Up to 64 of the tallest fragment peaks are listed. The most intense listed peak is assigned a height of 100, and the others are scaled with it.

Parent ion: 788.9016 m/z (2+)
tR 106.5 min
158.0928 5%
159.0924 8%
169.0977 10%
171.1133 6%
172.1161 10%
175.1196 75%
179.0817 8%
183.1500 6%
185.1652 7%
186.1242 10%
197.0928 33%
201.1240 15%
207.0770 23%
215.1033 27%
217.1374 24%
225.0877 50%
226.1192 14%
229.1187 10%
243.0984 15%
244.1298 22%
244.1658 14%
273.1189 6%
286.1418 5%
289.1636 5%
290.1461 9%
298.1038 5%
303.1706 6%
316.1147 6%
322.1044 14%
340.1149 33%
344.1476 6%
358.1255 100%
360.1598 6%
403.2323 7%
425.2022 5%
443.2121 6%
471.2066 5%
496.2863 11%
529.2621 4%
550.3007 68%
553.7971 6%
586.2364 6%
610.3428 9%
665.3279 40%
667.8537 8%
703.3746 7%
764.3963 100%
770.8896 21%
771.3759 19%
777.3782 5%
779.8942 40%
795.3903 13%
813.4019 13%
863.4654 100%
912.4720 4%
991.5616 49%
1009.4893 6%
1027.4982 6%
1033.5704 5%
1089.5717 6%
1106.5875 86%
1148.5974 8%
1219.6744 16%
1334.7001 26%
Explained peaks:
175.1196  y1
290.1461  y2
403.2323  y3
550.3007  y4
665.3279  y5
764.3963  y6
863.4654  y7
991.5616  y8
496.2863  y8++
1106.5875  y9
553.7971  y9++
1219.6744  y10
610.3428  y10++
1334.7001  y11
667.8537  y11++
703.3746  y12++
243.0984  b2
358.1255  b3
471.2066  b4
586.2364  b5
813.4019  b7
912.4720  b8
1027.4982  b9
158.0928  y1-NH3
273.1189  y2-NH3
1089.5717  y9-NH3
225.0877  b2-H2O
340.1149  b3-H2O
795.3903  b7-H2O
1009.4893  b9-H2O
215.1033  a2
443.2121  a4
779.8942  p-H2O++
201.1240  internal DI-CO
229.1187  internal DI
244.1298  internal DK
344.1476  internal DID
ID: [+42.0106]-EADIDKVVDFIDR (0.80)

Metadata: The biological material was derived from Bombyx mori. The sample: material: whole animal; time: pupa, day 3 post-pupation; stage: pupa. Proteolytic enzyme: trypsin. Mass spectrometer: Orbitrap Exploris 480. Fragmentation method: HCD.